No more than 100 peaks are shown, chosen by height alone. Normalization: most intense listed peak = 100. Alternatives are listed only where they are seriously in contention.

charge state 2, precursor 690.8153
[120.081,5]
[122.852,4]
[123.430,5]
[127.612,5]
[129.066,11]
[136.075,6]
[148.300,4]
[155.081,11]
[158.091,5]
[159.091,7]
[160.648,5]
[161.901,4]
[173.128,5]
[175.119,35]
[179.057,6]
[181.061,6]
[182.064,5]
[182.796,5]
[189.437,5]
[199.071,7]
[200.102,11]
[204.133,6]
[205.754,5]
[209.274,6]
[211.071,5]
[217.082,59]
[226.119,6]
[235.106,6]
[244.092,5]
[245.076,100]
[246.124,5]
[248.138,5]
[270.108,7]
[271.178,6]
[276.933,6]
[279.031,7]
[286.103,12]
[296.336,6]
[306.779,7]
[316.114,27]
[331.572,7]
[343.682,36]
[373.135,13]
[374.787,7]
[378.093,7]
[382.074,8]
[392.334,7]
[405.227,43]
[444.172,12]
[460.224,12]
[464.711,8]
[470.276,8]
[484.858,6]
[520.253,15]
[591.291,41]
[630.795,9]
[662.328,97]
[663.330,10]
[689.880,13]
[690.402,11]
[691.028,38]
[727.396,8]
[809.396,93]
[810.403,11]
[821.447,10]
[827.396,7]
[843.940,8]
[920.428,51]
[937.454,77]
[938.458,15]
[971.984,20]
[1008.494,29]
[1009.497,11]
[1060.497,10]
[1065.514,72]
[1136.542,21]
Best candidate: DEAGAQFAADMVR (prob. 99%)
Mods: none
Precursor error: +1.5 ppm
Matched intensity: 67%
Bonds covered: 10 of 12
Source protein: DUF4412 domain-containing protein (THSYN_13860, A0A2K8UGP7)
Location: 20-32
Taxon: Candidatus Thiodictyon
Observed mass: 1379.616 Da
Cleavage: one end was not made by the enzyme
Order not fixed by the main ion series: D1-E2, M11-V12
Fragment ions: 120.081 (imm. F), 129.066 (internal AG), 158.091 (y1-NH3), 175.119 (y1), 200.102 (internal AQ), 217.082 (a2), 245.076 (b2), 316.114 (b3), 373.135 (b4), 405.227 (y3), 444.172 (b5), 460.224 (y8-H2O^2), 520.253 (y4), 591.291 (y5), 662.328 (y6), 663.330 (y6 13C), 809.396 (y7), 810.403 (y7 13C), 920.428 (y8-NH3), 937.454 (y8), 938.458 (y8 13C), 1008.494 (y9), 1009.497 (y9 13C), 1065.514 (y10), 1136.542 (y11)

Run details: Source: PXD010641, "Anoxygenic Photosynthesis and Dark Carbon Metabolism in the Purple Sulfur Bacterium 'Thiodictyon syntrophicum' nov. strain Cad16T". The sample originates from Candidatus Thiodictyon syntrophicum str. Cad16. Recorded for this sample: strain: Cad16T; genome: GCA_002813775.1; material: cells from in situ dialysis bag culture; medium: autotrophic Pfennig's medium II; setting: Lake Cadagno chemocline, in situ. For digestion, trypsin was used. Data were collected with HCD fragmentation on Q Exactive.